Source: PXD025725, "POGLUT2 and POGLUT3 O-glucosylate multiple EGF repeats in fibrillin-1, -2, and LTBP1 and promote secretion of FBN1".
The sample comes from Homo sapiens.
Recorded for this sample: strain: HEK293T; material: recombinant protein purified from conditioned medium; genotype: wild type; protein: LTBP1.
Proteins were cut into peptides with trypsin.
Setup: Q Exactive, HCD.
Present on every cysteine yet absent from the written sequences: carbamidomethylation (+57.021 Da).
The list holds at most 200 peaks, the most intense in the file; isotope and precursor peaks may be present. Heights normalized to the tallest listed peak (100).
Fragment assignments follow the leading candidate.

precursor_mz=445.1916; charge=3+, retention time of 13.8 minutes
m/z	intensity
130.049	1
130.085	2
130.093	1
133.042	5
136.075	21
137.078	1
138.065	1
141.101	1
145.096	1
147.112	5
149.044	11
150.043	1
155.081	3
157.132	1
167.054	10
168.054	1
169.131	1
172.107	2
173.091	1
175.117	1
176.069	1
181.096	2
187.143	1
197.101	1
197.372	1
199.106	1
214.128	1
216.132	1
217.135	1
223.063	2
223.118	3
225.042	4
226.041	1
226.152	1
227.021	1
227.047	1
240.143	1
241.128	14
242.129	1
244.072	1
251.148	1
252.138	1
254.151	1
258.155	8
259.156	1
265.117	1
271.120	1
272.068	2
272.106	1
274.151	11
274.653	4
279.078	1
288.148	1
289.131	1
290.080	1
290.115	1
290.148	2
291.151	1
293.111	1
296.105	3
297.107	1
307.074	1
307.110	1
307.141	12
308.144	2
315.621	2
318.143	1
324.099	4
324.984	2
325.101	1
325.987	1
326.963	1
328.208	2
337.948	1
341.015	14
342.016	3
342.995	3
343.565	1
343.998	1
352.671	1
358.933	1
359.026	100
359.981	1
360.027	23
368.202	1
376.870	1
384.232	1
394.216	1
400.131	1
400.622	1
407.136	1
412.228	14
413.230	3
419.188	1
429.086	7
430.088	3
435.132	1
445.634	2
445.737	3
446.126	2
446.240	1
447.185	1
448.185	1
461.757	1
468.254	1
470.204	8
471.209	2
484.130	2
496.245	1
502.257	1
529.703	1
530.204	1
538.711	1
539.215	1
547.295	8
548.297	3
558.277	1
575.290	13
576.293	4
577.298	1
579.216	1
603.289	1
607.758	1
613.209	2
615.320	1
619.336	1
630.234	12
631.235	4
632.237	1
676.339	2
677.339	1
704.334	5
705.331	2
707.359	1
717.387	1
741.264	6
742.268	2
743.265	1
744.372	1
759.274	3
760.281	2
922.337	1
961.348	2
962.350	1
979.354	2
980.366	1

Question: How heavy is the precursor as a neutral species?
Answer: 1332.553 Da, where the mass equals 3 times (m/z − 1.00728).

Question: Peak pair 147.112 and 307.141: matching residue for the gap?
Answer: Difference 160.029, in line with cysteine (C) with carbamidomethylation (residue mass 160.031).

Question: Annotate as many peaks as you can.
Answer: [(136.075, "immonium Y"), (412.228, "b4"), (241.128, "b2-17"), (575.290, "b5"), (307.141, "y2"), (630.234, "y4"), (470.204, "y3"), (547.295, "a5"), (258.155, "b2"), (741.264, "y5-18"), (133.042, "immonium C(cam)"), (704.334, "b6"), (147.112, "y1"), (631.235, "y4 isotope"), (576.293, "b5 isotope"), (548.297, "a5 isotope"), (759.274, "y5"), (413.230, "b4 isotope"), (130.085, "y1-17"), (471.209, "y3 isotope"), (676.339, "a6"), (742.268, "y5-18 isotope"), (484.130, "internal CYC"), (613.209, "y4-17"), (308.144, "y2 isotope"), (760.281, "y5 isotope"), (961.348, "y7-18"), (315.621, "y4^2"), (979.354, "y7"), (384.232, "a4"), (318.143, "internal PGY"), (137.078, "immonium Y isotope"), (447.185, "internal PGYE"), (632.237, "y4 2nd isotope"), (290.115, "y2-17"), (289.131, "y2-18"), (288.148, "b5^2"), (677.339, "a6 isotope"), (352.671, "b6^2"), (259.156, "b2 isotope"), (529.703, "y8-18^2"), (980.366, "y7 isotope"), (577.298, "b5 2nd isotope"), (743.265, "y5-18 2nd isotope"), (538.711, "y8^2"), (962.350, "y7-18 isotope"), (607.758, "y9-18^2"), (539.215, "y8^2 isotope"), (922.337, "y6"), (307.110, "y4-17^2"), (394.216, "b4-18"), (448.185, "internal PGYE isotope"), (530.204, "y8-18^2 isotope"), (242.129, "b2-17 isotope"), (240.143, "b2-18")]

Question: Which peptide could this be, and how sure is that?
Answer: TRPGYECYCK - 99%

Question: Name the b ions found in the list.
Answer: b2, b4, b5 and b6.